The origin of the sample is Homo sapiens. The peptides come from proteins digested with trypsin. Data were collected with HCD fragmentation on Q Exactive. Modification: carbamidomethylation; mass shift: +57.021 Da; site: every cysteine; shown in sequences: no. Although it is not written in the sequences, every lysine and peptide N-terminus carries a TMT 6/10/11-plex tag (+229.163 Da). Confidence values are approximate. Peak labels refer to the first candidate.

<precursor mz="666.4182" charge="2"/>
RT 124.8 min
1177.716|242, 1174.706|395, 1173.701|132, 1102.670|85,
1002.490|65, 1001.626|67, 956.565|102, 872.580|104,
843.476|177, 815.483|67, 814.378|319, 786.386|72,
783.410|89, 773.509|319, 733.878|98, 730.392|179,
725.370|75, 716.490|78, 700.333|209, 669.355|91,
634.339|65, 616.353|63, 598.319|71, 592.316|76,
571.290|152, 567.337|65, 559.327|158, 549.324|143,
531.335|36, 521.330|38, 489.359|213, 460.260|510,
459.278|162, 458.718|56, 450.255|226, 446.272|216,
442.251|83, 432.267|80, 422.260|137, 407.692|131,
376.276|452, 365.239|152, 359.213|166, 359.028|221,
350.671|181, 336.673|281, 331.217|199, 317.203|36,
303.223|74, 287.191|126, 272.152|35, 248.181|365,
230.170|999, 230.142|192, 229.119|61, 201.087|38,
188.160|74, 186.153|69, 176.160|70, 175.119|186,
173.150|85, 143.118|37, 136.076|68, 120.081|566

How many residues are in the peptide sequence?
It has 9 residues.

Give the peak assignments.
y1 +K 376.276; y2 +L 489.359; y5 +GGI 716.490; y6 +G 773.509; y7 +V 872.580; y8 +E 1001.626; b1 +T 331.217; b2 +E 460.260; b3 +V 559.327; b4 +G 616.353; b6 +GG 730.392; b7 +I 843.476; b8 +L 956.565; b2-H2O 442.251; a1 303.223; a2 432.267; a3 531.335; a7 815.483; intact tag 230.170

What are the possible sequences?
{"TEVGGGILK": "99%"}

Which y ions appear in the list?
y1, y2, y5, y6, y7 and y8.

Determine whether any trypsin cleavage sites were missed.
Missed cleavages: none.

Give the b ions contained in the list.
b1, b2, b3, b4, b6, b7 and b8.

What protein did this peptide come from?
Transmembrane protein 51 (TMEM51, Q9NW97), residues 51 to 59.